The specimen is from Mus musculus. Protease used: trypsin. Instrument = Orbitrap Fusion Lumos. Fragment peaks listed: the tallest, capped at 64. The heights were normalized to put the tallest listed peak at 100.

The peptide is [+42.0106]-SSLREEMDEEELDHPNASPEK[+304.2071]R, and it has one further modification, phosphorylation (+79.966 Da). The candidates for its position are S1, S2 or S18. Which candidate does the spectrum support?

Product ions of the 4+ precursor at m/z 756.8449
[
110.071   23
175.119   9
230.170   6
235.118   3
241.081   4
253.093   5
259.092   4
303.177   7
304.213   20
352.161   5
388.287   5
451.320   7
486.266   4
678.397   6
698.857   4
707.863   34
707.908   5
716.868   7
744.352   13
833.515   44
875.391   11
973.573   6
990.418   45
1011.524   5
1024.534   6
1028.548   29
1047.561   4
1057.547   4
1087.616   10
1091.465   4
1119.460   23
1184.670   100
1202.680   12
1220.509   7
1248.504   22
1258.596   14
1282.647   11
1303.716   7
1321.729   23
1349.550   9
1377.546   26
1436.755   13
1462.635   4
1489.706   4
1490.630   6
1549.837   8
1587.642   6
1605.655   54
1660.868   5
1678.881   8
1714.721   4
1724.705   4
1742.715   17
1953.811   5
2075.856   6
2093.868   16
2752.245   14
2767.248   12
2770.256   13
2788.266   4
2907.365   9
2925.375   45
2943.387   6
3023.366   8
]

A modification at S18 accounts for b8 at 990.418, b11 at 1377.546 and b13 at 1605.655, whereas one at S2 does not. There is a fit between b8 at 990.418, b11 at 1377.546 and b13 at 1605.655 and S18, and none between b8 at 990.418, b11 at 1377.546 and b13 at 1605.655 and S1. S18 is the site: [+42.0106]-SSLREEMDEEELDHPNAS[+79.9663]PEK[+304.2071]R.

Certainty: confident, 99%
Identified fragments: immonium H at 110.071, y1 at 175.119, int HP at 235.118, int EE-H2O at 241.081, int DH at 253.093, int EE at 259.092, y2^2 at 304.213, b4 at 486.266, b6 at 744.352, y4 at 833.515, b7 at 875.391, y6-H3PO4 at 973.573, b8 at 990.418, y7-H3PO4 at 1087.616, a9 at 1091.465, b9 at 1119.460, y8-H3PO4 at 1184.670, a10 at 1220.509, b10 at 1248.504, y8 at 1282.647, y9-H3PO4 at 1321.729, a11 at 1349.550, b11 at 1377.546, y10-H3PO4 at 1436.755, a12 at 1462.635, b12 at 1490.630, y11-H3PO4 at 1549.837, b13-H2O at 1587.642, b13 at 1605.655, y12-H3PO4 at 1678.881, a14 at 1714.721, b14-H2O at 1724.705, b14 at 1742.715, b16 at 1953.811, b18-H3PO4 at 2093.868, b21-H3PO4 at 2752.245